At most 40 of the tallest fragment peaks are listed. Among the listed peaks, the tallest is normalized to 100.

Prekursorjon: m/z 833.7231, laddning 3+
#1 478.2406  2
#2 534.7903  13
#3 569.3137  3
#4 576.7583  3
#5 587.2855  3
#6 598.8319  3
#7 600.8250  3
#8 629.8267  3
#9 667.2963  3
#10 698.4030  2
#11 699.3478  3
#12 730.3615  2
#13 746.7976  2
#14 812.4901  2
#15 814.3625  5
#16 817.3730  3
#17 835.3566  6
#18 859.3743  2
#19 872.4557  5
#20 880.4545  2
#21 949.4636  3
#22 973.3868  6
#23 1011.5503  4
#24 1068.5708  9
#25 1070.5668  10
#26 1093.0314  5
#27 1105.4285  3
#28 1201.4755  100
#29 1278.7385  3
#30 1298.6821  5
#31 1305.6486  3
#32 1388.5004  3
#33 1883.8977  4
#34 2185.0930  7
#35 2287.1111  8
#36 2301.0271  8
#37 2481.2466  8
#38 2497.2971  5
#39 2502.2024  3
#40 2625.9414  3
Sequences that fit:
1. EEIKPVMALGMVPMC(cam)SYQMER - 0.60
Measured neutral mass: 2498.147 Da
Assignments: 973.3868 y7 | 1201.4755 y9 | 1011.5503 b9 | 1068.5708 b10 | 534.7903 b10(2+) | 1298.6821 b12 | 880.4545 b8-18 | 569.3137 int(PVMALG)

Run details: Sample source (organism): Mus musculus. Protein digestion was performed with trypsin. Instrument of acquisition: timsTOF Pro. Note that fragments of known charge are reported as if singly charged.